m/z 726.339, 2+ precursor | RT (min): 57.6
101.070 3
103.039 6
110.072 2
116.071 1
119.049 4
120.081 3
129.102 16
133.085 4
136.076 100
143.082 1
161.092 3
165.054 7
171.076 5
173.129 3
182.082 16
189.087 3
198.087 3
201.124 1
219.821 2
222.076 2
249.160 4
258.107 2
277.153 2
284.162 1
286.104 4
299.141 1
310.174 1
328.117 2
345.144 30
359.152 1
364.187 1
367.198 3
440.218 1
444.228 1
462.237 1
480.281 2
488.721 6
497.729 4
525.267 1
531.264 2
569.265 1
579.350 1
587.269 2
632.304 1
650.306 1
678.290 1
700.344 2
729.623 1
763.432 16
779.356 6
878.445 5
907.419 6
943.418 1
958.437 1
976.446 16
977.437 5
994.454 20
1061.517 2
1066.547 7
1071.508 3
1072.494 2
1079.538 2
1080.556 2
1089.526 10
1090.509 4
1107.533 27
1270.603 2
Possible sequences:
#1 KTMTSTEQSLYY: high
Mods: none | Monoisotopic mass: 1450.6650 Da | Protein's organism: Homo sapiens | Neutral mass: 1450.663 Da | Order not shown by the fragments: K1-T4, S5-T6
Fragment matches: y1 (182.082), y2 (345.144), b4 (462.237), b6 (650.306), b7 (779.356), b8 (907.419), b9 (994.454), b9++ (497.729), b10 (1107.533), b11 (1270.603), y3-H2O (440.218), b4-H2O (444.228), b5-H2O (531.264), b6-H2O (632.304), b9-H2O (976.446), b9-NH3 (977.437), b9-H2O++ (488.721), b10-H2O (1089.526), b10-NH3 (1090.509), a10 (1079.538), internal TS-CO (161.092), internal TS-H2O (171.076), internal SL-CO (173.129), internal TS (189.087), internal SL (201.124), internal LY-CO (249.160), internal EQ (258.107), internal LY (277.153), internal SLY (364.187), imm. Q (101.070), imm. Y (136.076)

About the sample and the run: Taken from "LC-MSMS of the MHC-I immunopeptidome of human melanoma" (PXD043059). Organism: Homo sapiens. The sample: extract: MHC class I immunoprecipitated peptides. These are peptides measured without any protease digest. Instrument used: orbitrap.